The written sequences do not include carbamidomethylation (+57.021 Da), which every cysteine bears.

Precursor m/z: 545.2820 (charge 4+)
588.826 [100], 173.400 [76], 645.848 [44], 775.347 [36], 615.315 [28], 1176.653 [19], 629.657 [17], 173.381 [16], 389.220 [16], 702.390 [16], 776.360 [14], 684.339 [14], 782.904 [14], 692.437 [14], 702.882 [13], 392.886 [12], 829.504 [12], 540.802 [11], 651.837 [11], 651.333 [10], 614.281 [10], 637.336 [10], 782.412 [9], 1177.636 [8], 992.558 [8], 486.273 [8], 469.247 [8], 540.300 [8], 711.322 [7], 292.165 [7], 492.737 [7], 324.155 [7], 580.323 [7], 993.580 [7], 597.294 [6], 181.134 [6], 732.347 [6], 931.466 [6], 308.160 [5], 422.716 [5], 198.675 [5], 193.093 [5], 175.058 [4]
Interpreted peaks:
- 692.437: y6
- 829.504: y7 +H
- 992.558: y8 +Y
- 540.300: y9++ +S
- 1176.653: y10 +P
- 588.826: y10++
- 392.886: y10+++
- 645.848: y11++ +N
- 702.390: y12++ +L
- 782.412: y13++ +C
- 629.657: y16+++ +PPE
- 292.165: b2 +KY
- 389.220: b3 +P
- 486.273: b4 +P
- 615.315: b5 +E
- 308.160: b5++
- 775.347: b6 +C
- 637.336: y11-NH3++
- 469.247: b4-NH3
- 492.737: b8-H2O++
- 324.155: int PPE
Candidate: KYPPECLNPSYHYLAVVK
P(correct): 0.99
Mods: only the fixed ones
Theoretical neutral mass: 2177.0979 Da
Precursor error: +0.4 ppm
Share of listed intensity explained: 60%
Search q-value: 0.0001
From protein: Peptidyl-prolyl cis-trans isomerase (cypB, A0A0D8FTG1)
Residues: 95-112
Protein's organism: Ferrimicrobium acidiphilum
Neutral mass: 2177.099 Da

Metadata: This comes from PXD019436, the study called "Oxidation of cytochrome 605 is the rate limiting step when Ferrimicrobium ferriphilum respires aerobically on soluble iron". Derived from Ferrimicrobium acidiphilum DSM 19497. Recorded for this sample: run type: fraction series; strain: DSM 19497; material: cells; fraction: basic reverse phase fraction 12. The proteins were cleaved with trypsin. Instrument: Orbitrap Fusion, HCD.